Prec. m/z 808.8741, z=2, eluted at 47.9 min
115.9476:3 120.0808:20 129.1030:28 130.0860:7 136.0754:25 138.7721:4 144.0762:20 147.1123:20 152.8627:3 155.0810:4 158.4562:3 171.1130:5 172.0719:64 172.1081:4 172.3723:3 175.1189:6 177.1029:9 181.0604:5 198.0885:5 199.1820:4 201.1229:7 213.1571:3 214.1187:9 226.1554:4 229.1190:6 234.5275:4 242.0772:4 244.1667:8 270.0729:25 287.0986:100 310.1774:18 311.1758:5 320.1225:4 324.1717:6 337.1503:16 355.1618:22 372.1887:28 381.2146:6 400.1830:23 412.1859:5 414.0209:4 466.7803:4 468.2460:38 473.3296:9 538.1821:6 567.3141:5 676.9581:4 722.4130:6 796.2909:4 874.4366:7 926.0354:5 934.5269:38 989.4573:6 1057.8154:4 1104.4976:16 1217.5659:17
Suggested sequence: [Carbamyl]-QDILDDSGYVSAYK 0.99
Modified residues: carbamylation on the N-terminus; Chemical formula: C70H105N17O27; Error: -1.8 ppm; Matched intensity: 65%; Cleavages seen: 11 of 13; Neutral mass: 1615.734 Da; Stretches of unproven order: S7-Y9
Assignments: y1-H2O at 129.1030 | y1-NH3 at 130.0860 | immonium Y at 136.0754 | a1 at 144.0762 | y1 at 147.1123 | b1 at 172.0719 | internal-DI-CO at 201.1229 | internal-DI at 229.1190 | b2-NH3 at 270.0729 | b2 at 287.0986 | y2 at 310.1774 | a3 at 372.1887 | y3 at 381.2146 | b3 at 400.1830 | y4 at 468.2460 | y5 at 567.3141 | y8 at 874.4366 | y9 at 989.4573 | y10 at 1104.4976 | y11 at 1217.5659

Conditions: Derived from Homo sapiens. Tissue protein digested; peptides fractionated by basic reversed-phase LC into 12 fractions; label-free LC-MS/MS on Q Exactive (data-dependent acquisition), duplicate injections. Sample conditions: material: lung tissue; clinical group: adjacent non-tumor lung; method: label-free LC-MS/MS, Q Exactive, basic reversed-phase fractionation; fraction: bRPLC fraction 06. Proteolysis: trypsin. Which fragmentation method? HCD.